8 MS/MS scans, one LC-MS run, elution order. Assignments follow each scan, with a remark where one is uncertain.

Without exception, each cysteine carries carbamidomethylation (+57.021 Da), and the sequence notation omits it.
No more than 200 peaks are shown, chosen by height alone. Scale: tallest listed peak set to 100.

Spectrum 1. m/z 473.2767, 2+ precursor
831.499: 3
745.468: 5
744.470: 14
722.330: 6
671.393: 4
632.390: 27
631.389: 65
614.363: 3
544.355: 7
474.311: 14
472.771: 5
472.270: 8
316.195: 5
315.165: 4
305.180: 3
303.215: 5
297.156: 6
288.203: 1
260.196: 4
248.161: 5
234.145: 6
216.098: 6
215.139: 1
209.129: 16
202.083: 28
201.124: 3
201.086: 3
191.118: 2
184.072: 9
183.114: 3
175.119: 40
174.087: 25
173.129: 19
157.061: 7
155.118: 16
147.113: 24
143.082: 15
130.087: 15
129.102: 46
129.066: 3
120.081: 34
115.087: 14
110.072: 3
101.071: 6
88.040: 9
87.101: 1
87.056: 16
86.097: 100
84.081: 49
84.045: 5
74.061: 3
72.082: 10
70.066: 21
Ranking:
* NSISQIKR - 0.95
Chemical formula: C39H72N14O13
Calculated monoisotopic mass: 944.5403 Da
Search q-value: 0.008
Order not shown by the fragments: Q5-I6
Fragment annotation:
175.119	y1
303.215	y2
544.355	y4
631.389	y5
316.195	y5++
744.470	y6
831.499	y7
202.083	b2
315.165	b3
614.363	y5-NH3
184.072	b2-H2O
297.156	b3-H2O
87.056	a1
174.087	a2
173.129	int(SI-CO)
183.114	int(SI-H2O)
201.124	int(SI)
216.098	int(SQ)
84.045	Imm-Q-NH3
84.081	Imm-K-NH3
86.097	Imm-L/I
101.071	Imm-Q
87.101	Imm-L/I 13C
632.390	y5 13C
745.468	y6 13C

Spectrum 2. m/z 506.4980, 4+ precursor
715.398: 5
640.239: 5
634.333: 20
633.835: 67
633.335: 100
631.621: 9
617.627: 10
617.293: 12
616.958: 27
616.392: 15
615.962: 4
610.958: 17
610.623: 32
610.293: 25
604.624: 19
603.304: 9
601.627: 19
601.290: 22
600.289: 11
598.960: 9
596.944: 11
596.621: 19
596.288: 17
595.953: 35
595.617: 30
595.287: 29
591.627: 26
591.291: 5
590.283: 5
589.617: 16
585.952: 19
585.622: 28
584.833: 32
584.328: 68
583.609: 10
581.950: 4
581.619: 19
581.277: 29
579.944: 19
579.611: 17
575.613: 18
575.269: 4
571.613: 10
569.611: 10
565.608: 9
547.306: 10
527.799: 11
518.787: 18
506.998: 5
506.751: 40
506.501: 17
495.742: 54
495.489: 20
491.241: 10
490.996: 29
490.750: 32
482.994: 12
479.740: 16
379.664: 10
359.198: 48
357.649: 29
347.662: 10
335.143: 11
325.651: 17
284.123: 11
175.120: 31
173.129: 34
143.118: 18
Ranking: not identified

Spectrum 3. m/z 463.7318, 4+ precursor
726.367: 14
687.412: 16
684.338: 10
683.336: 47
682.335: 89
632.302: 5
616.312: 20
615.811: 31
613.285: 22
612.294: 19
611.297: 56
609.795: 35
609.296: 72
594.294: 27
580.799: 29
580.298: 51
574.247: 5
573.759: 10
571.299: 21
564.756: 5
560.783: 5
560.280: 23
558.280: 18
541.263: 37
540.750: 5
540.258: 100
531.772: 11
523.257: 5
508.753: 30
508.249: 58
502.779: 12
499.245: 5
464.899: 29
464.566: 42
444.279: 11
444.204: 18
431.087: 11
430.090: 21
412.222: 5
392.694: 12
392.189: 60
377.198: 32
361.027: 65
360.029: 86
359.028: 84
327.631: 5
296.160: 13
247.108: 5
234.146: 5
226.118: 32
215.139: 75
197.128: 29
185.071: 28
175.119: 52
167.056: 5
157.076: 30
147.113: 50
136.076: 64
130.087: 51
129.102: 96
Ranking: unassigned

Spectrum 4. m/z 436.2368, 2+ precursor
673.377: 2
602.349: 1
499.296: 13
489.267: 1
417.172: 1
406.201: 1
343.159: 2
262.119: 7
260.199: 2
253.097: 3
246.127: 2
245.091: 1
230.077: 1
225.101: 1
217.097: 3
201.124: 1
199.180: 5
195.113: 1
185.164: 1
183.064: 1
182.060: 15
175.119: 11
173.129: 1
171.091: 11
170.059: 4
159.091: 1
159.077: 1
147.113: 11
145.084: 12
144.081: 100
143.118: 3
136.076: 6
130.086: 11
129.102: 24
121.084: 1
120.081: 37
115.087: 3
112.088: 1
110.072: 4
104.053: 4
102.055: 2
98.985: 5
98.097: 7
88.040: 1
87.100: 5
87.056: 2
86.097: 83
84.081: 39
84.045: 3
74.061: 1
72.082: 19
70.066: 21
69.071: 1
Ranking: no confident match

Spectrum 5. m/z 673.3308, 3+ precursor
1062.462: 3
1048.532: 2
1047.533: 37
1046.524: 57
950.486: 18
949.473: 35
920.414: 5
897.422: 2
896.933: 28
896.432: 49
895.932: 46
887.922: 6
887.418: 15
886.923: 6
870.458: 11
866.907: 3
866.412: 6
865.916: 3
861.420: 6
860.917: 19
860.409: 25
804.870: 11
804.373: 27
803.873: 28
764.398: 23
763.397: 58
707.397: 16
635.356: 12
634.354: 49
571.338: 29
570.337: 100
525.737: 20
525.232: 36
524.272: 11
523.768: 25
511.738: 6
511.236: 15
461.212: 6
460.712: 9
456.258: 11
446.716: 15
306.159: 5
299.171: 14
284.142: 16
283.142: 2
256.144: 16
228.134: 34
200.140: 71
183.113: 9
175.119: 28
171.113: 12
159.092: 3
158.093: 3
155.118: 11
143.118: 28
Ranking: no confident match

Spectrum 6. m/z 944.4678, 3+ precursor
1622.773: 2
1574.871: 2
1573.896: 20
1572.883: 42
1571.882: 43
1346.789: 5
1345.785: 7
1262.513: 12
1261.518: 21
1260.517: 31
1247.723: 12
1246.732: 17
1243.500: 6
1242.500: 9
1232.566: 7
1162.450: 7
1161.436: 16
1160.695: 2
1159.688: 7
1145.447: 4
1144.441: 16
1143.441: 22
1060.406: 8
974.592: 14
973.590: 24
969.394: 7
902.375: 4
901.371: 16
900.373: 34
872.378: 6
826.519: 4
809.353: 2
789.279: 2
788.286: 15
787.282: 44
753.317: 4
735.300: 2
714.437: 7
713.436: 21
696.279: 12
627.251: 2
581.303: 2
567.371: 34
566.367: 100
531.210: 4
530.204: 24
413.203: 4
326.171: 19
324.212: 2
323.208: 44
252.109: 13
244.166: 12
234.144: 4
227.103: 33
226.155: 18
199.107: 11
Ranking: unassigned

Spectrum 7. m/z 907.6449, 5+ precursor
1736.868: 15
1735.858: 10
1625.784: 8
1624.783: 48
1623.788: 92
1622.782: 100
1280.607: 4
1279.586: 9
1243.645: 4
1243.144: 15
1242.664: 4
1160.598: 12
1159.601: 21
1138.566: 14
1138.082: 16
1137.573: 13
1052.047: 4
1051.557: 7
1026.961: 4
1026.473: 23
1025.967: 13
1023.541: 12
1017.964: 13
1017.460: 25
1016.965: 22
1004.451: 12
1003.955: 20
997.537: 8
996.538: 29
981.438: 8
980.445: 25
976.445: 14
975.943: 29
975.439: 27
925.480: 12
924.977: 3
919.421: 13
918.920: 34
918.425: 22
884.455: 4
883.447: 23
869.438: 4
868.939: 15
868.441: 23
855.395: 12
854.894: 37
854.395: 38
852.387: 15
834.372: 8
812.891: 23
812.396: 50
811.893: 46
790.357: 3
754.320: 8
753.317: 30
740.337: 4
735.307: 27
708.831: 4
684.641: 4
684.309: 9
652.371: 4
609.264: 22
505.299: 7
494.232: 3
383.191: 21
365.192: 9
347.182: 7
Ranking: unassigned

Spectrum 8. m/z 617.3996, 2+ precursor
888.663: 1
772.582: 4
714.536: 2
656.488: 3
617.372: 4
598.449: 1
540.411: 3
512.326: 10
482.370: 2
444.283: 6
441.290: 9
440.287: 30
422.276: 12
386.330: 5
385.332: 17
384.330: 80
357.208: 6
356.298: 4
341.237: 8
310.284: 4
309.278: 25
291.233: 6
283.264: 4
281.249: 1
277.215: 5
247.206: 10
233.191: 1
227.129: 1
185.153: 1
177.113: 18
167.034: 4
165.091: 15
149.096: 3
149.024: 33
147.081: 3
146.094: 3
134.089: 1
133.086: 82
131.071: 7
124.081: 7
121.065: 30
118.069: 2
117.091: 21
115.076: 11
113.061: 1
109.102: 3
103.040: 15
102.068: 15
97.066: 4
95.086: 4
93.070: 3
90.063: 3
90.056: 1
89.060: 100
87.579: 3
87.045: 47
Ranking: unidentified

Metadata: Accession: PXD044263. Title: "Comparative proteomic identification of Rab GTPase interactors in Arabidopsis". Sample origin: Arabidopsis thaliana. Sample conditions: strain: Col-0; material: roots; treatment: naphthyl acetic acid; dose: 5 µM; time: 3 days after treatment (17 days growth); medium: 0.3x Murashige and Skoog, 1% sucrose, liquid; extract: anti-GFP co-immunoprecipitation of crosslinked microsomes. Proteolytic enzyme: trypsin. The experiment used Q Exactive as its mass spectrometer.